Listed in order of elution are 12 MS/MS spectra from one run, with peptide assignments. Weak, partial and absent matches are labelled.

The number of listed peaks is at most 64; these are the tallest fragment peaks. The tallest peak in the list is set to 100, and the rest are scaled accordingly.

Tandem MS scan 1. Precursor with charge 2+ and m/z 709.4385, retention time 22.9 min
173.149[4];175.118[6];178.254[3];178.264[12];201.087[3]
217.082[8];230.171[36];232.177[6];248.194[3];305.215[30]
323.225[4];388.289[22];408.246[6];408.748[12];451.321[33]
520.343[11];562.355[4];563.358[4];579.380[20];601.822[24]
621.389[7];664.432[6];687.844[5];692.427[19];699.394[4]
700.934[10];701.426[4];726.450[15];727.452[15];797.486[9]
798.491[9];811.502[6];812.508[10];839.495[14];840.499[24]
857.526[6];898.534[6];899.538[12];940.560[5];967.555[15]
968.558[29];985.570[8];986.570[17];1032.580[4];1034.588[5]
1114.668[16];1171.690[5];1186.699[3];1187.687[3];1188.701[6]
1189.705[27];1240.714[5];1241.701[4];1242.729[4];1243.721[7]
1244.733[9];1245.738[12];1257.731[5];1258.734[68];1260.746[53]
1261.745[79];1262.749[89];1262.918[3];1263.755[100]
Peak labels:
451.32 y1 +K[+304.2071]
579.38 y2 +Q
726.45 y3 +F
797.49 y4 +A
898.53 y5 +T
985.57 y6 +S
520.34 b2 +K[+304.2071]S
621.39 b3 +T
692.43 b4 +A
839.50 b5 +F
967.56 b6 +Q
562.36 y2-NH3
664.43 a4
811.50 a5
305.22 tag ion
798.49 y4 isotope
Ranking:
#1 K[+304.2071]STAFQK[+304.2071] - 0.80
#2 [+304.2071]-KSTAFQK[+304.2071] - 0.10
Same sequence; the site is what is uncertain.

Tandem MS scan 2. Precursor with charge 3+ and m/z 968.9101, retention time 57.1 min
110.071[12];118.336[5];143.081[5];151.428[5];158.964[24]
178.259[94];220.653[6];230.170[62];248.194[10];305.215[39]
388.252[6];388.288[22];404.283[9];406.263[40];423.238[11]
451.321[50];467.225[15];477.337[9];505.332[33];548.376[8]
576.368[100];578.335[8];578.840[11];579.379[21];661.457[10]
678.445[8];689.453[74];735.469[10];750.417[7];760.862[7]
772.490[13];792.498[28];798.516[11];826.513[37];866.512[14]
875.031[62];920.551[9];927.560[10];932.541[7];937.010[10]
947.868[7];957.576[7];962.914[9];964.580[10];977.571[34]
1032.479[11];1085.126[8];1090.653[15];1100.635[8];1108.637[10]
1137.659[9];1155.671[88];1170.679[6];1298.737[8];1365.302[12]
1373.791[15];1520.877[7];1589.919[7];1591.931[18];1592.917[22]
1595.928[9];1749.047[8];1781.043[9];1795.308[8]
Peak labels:
451.32 y1 +K[+304.2071]
579.38 y2 +Q
678.45 y3 +V
735.47 y4 +G
792.50 y5 +G
920.55 y6 +Q
977.57 y7 +G
1090.65 y8 +L
1749.05 y11 +PEK[+304.2071]
875.03 y11^2
932.54 y12^2 +D
406.26 b1 +[+304.2071]-T
505.33 b2 +V
576.37 b3 +A
689.45 b4 +I
826.51 b5 +H
927.56 b6 +T
1155.67 b8 +LD
578.34 b8^2
1085.13 b15^2
866.51 y11-NH3^2
1137.66 b8-H2O
477.34 a2
548.38 a3
661.46 a4
798.52 a5
423.24 internal AIHT
467.23 internal HTLD
772.49 internal PEK[+304.2071]L
957.58 internal PEK[+304.2071]LGQ
110.07 immonium H
305.22 tag ion
578.84 b8^2 isotope
Ranking:
#1 [+304.2071]-TVAIHTLDPEK[+304.2071]LGQGGVQK[+304.2071] picked at isotope +1 - 0.99

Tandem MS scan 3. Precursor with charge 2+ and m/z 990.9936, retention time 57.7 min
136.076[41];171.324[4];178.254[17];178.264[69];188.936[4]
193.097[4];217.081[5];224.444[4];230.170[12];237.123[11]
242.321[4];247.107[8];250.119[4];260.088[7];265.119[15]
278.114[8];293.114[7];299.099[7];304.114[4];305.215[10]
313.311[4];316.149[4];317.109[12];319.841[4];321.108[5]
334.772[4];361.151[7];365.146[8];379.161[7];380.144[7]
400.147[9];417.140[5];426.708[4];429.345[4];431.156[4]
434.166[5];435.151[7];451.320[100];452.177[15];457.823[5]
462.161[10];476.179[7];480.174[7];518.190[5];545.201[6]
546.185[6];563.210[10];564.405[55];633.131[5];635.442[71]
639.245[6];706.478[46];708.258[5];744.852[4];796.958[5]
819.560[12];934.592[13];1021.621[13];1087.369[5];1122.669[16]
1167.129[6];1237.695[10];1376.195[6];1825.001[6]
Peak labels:
451.32 y1 +K[+304.2071]
564.41 y2 +I
635.44 y3 +A
706.48 y4 +A
819.56 y5 +L
934.59 y6 +D
1021.62 y7 +S
1122.67 y8 +T
1237.70 y9 +D
260.09 b3 +SDG
317.11 b4 +G
480.17 b5 +Y
299.10 b4-H2O
462.16 b5-H2O
563.21 b6-H2O
452.18 a5
217.08 internal DT
237.12 internal YT-CO
247.11 internal YT-H2O
265.12 internal YT
278.11 internal GGY
304.11 internal DTS
316.15 internal SDL
379.16 internal GGYT
380.14 internal TYD
136.08 immonium Y
305.22 tag ion
Ranking:
#1 SDGGYTYDTSDLAAIK[+304.2071] - 0.99

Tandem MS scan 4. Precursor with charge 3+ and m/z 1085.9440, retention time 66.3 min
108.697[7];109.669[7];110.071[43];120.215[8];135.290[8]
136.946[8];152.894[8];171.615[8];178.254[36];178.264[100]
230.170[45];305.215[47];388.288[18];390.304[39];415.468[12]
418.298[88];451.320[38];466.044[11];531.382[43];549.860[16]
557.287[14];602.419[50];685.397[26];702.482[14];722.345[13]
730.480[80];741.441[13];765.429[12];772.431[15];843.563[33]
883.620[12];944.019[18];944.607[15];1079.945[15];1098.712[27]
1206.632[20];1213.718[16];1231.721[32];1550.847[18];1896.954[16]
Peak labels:
451.32 y1 +K[+304.2071]
883.62 y2 +K[+304.2071]
1098.71 y4 +NT
549.86 y4^2
772.43 y8^2
944.02 y11^2 +LTE
1206.63 y16^2
418.30 b1 +[+304.2071]-I
531.38 b2 +L
602.42 b3 +A
730.48 b4 +Q
843.56 b5 +I
944.61 b6 +T
1231.72 b9 +GTE
741.44 b11^2 +HL
390.30 a1
702.48 a4
110.07 immonium H
305.22 tag ion
Ranking:
#1 [+304.2071]-ILAQITGTEHLTESENDNTK[+304.2071]K[+304.2071] picked at isotope +1 - 0.99

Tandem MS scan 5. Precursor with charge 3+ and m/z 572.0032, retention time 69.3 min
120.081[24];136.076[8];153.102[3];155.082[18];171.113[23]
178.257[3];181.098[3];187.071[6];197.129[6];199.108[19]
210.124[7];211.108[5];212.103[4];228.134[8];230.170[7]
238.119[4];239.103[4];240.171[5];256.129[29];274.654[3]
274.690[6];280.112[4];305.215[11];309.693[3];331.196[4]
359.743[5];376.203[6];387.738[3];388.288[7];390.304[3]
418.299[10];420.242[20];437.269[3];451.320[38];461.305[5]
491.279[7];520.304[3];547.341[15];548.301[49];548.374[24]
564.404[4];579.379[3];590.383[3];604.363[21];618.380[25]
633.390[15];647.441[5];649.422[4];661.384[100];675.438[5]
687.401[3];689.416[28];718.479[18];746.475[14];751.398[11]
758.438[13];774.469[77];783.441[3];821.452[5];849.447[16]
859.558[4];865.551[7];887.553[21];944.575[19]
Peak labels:
451.32 y1 +K[+304.2071]
564.40 y2 +I
647.44 y3 +T[-18.0106]
718.48 y4 +A
359.74 y4^2
865.55 y5 +F
418.30 b1 +[+304.2071]-I
547.34 b2 +E
618.38 b3 +A
689.42 b4 +A
849.45 b5 +C[+57.0215]
390.30 a1
590.38 a3
821.45 a5
120.08 immonium F
305.22 tag ion
Ranking:
#1 [+304.2071]-IEAAC[+57.0215]FAT[-18.0106]IK[+304.2071] - 0.90

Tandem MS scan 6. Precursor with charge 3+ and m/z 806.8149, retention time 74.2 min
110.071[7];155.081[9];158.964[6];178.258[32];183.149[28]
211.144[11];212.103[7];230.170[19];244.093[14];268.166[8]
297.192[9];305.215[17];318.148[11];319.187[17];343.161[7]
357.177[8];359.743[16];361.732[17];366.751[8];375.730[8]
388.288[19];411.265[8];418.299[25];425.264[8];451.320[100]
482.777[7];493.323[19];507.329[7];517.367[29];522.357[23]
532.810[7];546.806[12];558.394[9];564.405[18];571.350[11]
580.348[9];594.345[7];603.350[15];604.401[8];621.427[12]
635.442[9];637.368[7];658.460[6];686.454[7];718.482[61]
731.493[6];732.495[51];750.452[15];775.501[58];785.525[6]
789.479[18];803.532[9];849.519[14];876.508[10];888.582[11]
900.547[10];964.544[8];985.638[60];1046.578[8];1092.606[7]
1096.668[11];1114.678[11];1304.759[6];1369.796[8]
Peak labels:
451.32 y1 +K[+304.2071]
564.41 y2 +I
621.43 y3 +G
718.48 y4 +P
359.74 y4^2
775.50 y5 +G
888.58 y6 +L
985.64 y7 +P
493.32 y7^2
1114.68 y8 +E
580.35 b2 +K[+304.2071]M[+15.9949]
637.37 b3 +G
319.19 b3^2
750.45 b4 +L
375.73 b4^2
849.52 b5 +V
425.26 b5^2
964.54 b6 +D
482.78 b6^2
1092.61 b7 +Q
546.81 b7^2
603.35 b8^2 +L
1304.76 b9 +V
604.40 y3-NH3
1096.67 y8-H2O
686.45 b4-CH4SO
785.53 b5-CH4SO
900.55 b6-CH4SO
594.35 b8-H2O^2
1369.80 b10-CH4SO
155.08 internal GP
183.15 internal PL-CO
211.14 internal PL
212.10 internal GPG
244.09 internal DQ
268.17 internal PLG
318.15 internal M[+15.9949]GL
343.16 internal VDQ
357.18 internal DQL
305.22 tag ion
Ranking:
#1 K[+304.2071]M[+15.9949]GLVDQLVEPLGPGIK[+304.2071] - 0.90
#2 [+304.2071]-KM[+15.9949]GLVDQLVEPLGPGIK[+304.2071] - 0.10
Same sequence; the site is what is uncertain.

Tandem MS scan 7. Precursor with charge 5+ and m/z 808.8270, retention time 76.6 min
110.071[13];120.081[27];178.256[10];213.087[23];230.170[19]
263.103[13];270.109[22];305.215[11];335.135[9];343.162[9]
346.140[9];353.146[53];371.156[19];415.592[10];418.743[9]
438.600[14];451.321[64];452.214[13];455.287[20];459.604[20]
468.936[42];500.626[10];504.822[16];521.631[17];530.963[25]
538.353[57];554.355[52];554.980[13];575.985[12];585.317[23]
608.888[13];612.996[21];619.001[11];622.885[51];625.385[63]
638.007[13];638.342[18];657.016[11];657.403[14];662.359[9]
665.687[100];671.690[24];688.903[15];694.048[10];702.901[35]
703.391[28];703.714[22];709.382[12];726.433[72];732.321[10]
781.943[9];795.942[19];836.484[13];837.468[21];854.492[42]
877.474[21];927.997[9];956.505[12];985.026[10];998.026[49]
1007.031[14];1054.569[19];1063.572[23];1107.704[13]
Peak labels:
451.32 y1 +K[+304.2071]
538.35 y2 +S
625.39 y3 +S
726.43 y4 +T
854.49 y5 +Q
455.29 b3^2 +[+304.2071]-K[+304.2071]GD
504.82 b4^2 +V
1107.70 b5 +V
554.36 b5^2
622.89 b6^2 +H
415.59 b6^3
702.90 b7^2 +C[+57.0215]
468.94 b7^3
795.94 b8^2 +W
530.96 b8^3
877.47 b9^2 +Y
585.32 b9^3
928.00 b10^2 +T
619.00 b10^3
956.51 b11^2 +G
638.01 b11^3
1007.03 b12^2 +T
671.69 b12^3
1063.57 b13^2 +L
709.38 b13^3
836.48 y5-H2O
837.47 y5-NH3
418.74 y5-H2O^2
998.03 b12-H2O^2
1054.57 b13-H2O^2
213.09 internal PD
263.10 internal FD
270.11 internal PDG
371.16 internal PDGT
110.07 immonium H
120.08 immonium F
305.22 tag ion
638.34 b11^3 isotope
Ranking:
#1 [+304.2071]-K[+304.2071]GDVVHC[+57.0215]WYTGTLPDGTVFDTNIQTSSK[+304.2071] picked at isotope +1 - 0.85
#2 [+304.2071]-K[+304.2071]GDVVHC[+57.0215]WYTGTLPDGTVFDTN[+0.9840]IQTSSK[+304.2071] - 0.10
Deamidation and a 13C precursor both add about 1 Da.

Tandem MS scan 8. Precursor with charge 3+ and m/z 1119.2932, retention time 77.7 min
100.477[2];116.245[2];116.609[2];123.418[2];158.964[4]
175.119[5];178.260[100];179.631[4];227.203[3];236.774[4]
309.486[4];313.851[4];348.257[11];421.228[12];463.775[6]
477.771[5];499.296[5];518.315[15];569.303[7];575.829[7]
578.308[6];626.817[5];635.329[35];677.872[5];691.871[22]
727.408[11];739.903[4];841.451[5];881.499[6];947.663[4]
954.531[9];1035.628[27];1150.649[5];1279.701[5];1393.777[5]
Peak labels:
175.12 y1 +R
1035.63 y7
518.32 y7^2
1150.65 y8 +N[+0.9840]
575.83 y8^2
1279.70 y9 +E
499.30 b2 +[+304.2071]-GH
727.41 b4 +LD
841.45 b5 +N
421.23 b5^2
954.53 b6 +I
477.77 b6^2
578.31 b8^2 +SN
635.33 b9^2 +N
691.87 b10^2 +L
569.30 b8-H2O^2
626.82 b9-NH3^2
739.90 b11-NH3^2
Ranking:
#1 [+304.2071]-GHLDNISNNLLIGAINIEN[+0.9840]GK[+304.2071]ANSVR - 0.90

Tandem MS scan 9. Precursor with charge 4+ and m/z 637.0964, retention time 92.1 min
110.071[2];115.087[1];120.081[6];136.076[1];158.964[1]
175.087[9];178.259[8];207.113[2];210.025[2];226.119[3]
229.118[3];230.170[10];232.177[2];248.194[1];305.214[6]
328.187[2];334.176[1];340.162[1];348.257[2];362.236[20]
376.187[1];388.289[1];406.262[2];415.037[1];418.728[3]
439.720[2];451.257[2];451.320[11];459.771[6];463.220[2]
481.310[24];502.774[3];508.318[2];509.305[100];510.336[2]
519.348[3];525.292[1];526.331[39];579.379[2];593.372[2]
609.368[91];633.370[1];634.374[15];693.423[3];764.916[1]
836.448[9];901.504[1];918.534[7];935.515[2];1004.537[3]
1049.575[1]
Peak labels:
451.32 y1 +K[+304.2071]
579.38 y2 +Q
693.42 y3 +N
918.53 y5 +PQ
459.77 y5^2
1049.58 y6 +M
525.29 y6^2
406.26 b1 +[+304.2071]-T
519.35 b2 +I
634.37 b3 +D
836.45 b4 +W[+15.9949]
935.52 b5 +V
901.50 y5-NH3
451.26 y5-NH3^2
1004.54 b6-H2O
120.08 immonium F
305.21 tag ion
Ranking:
#1 [+304.2071]-TIDW[+15.9949]VSFVEVMPQNQK[+304.2071] - 0.90

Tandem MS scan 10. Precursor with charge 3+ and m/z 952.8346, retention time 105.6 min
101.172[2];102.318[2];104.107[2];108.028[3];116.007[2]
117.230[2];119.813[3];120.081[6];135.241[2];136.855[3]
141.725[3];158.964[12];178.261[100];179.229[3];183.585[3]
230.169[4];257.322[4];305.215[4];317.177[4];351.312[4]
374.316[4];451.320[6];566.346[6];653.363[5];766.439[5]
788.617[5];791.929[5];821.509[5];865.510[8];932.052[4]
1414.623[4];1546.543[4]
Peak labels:
451.32 y1 +K[+304.2071]
566.35 y2 +D
821.51 y5 +AAL
653.36 b3 +[+304.2071]-YNA
766.44 b4 +L
865.51 b5 +V
120.08 immonium F
305.22 tag ion
Ranking:
#1 [+304.2071]-YNALVM[+15.9949]SAFNNDAGFVAALDK[+304.2071] picked at isotope +1 - 0.55
#2 [+304.2071]-YNALVM[+15.9949]SAFN[+0.9840]NDAGFVAALDK[+304.2071] - 0.15
#3 [+304.2071]-YNALVM[+15.9949]SAFNN[+0.9840]DAGFVAALDK[+304.2071] - 0.15
Deamidation and a 13C precursor both add about 1 Da.

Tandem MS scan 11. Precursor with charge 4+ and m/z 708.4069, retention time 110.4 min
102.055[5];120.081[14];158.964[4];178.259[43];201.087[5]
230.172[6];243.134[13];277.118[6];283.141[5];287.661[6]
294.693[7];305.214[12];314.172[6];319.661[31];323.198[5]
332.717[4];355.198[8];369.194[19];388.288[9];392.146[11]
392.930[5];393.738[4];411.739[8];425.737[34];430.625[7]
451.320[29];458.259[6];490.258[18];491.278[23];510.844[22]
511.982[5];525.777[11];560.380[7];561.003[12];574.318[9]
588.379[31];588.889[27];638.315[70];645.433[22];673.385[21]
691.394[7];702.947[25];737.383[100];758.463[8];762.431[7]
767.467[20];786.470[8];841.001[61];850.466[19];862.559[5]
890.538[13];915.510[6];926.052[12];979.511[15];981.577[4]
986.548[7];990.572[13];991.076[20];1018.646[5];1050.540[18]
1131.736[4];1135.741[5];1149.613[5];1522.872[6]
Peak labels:
451.32 y1 +K[+304.2071]
588.38 y2 +H
294.69 y2^2
510.84 y3^2 +K[+304.2071]
560.38 y4^2 +V
588.89 y5^2 +G
392.93 y5^3
645.43 y6^2 +L
430.63 y6^3
702.95 y7^2 +D
767.47 y8^2 +E
511.98 y8^3
841.00 y9^2 +F
561.00 y9^3
890.54 y10^2 +V
926.05 y11^2 +A
990.57 y12^2 +E
491.28 b2 +[+304.2071]-AD
638.32 b3 +M[+15.9949]
737.38 b4 +V
850.47 b5 +I
979.51 b6 +E
1050.54 b7 +A
1149.61 b8 +V
758.46 y8-H2O^2
981.58 y12-H2O^2
574.32 b3-CH4SO
673.39 b4-CH4SO
786.47 b5-CH4SO
915.51 b6-CH4SO
986.55 b7-CH4SO
201.09 internal EA
243.13 internal IE
277.12 internal FE
314.17 internal IEA
392.15 internal FED
102.06 immonium E
120.08 immonium F
305.21 tag ion
991.08 y12^2 isotope
Ranking:
#1 [+304.2071]-ADM[+15.9949]VIEAVFEDLGVK[+304.2071]HK[+304.2071] picked at isotope +1 - 0.99

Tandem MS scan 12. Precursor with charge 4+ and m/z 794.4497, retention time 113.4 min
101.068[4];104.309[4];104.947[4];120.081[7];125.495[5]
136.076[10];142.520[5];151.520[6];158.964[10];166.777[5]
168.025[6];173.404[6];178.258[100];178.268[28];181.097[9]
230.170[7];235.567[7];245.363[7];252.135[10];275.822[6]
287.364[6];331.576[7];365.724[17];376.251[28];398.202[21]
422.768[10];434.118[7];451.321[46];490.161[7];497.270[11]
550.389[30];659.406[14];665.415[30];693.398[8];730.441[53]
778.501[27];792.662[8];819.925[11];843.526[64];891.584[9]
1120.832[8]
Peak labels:
451.32 y1 +K[+304.2071]
550.39 y2 +V
665.42 y3 +D
778.50 y4 +L
891.58 y5 +L
376.25 b1 +[+304.2071]-A
659.41 b4 +PSV
730.44 b5 +A
843.53 b6 +L
398.20 internal PTAQ
497.27 internal PTAQV
120.08 immonium F
136.08 immonium Y
Ranking:
#1 [+304.2071]-APSVALPTAQVSTDSGYFSVLLDVK[+304.2071] picked at isotope +1 - 0.90

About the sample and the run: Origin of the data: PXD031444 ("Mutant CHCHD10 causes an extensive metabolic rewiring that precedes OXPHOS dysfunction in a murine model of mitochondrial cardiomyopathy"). Sampled organism(s): Mus musculus. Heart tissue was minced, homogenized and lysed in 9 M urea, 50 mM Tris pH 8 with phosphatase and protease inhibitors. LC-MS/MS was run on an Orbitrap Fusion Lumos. The proteins were cleaved with trypsin. The instrument was Orbitrap Fusion Lumos, and the fragmentation method was HCD.